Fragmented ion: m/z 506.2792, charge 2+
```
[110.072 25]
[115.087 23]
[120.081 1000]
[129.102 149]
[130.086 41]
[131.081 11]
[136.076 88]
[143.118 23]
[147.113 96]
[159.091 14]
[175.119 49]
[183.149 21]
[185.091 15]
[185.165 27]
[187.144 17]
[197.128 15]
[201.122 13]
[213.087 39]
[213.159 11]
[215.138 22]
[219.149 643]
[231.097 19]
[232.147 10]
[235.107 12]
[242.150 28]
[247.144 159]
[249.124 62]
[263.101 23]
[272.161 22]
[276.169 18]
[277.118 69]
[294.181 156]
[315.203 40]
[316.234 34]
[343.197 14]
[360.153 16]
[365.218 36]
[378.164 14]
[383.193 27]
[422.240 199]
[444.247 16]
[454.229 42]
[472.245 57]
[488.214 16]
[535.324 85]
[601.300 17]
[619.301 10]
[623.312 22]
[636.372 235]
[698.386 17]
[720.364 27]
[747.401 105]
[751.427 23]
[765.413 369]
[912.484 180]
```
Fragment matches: 147.113 (y1 +K), 294.181 (y2 +F), 365.218 (y3 +A), 422.240 (y4 +G), 535.324 (y5 +I), 636.372 (y6 +T), 765.413 (y7 +E), 912.484 (y8 +F), 247.144 (b2 +VF), 129.102 (y1-H2O), 130.086 (y1-NH3), 276.169 (y2-H2O), 747.401 (y7-H2O), 219.149 (a2), 187.144 (internal-TI-CO), 197.128 (internal-TI-H2O), 213.087 (internal-ET-H2O), 215.138 (internal-TI), 231.097 (internal-ET), 242.150 (internal-IGA), 249.124 (internal-FE-CO), 272.161 (internal-TIG), 277.118 (internal-FE), 343.197 (internal-TIGA), 360.153 (internal-FET-H2O), 378.164 (internal-FET), 120.081 (immonium F)
Peptide: VFETIGAFK
Certainty: confident, 99%
PTMs: none
Chemical formula: C49H74N10O13
Calculated mass: 1010.5437 Da
Precursor error: +0.2 ppm
Bond coverage: 8 of 8
Protein: Large ribosomal subunit protein bL9c (LOC100845905, I1IE72)
Residues: 116-124
Taxon: Brachypodium distachyon
Precursor neutral mass: 1010.544 Da

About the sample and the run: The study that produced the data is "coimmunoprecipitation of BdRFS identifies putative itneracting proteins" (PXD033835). Sample source (organism): Brachypodium distachyon. Co-IP eluates run briefly on 12.5% SDS-PAGE, excised as single band, reduced, alkylated, in-gel trypsin digested; nanoLC on C18 PepMap 25 cm, 30 min gradient; Q Exactive HF-X top-15 DDA with HCD. Recorded for this sample: material: leaf; health: healthy; extract: co-immunoprecipitation eluate, in-gel trypsin digest. The peptides result from digestion with trypsin. Fragment peaks have been charge-reduced to 1+ wherever their charge could be determined.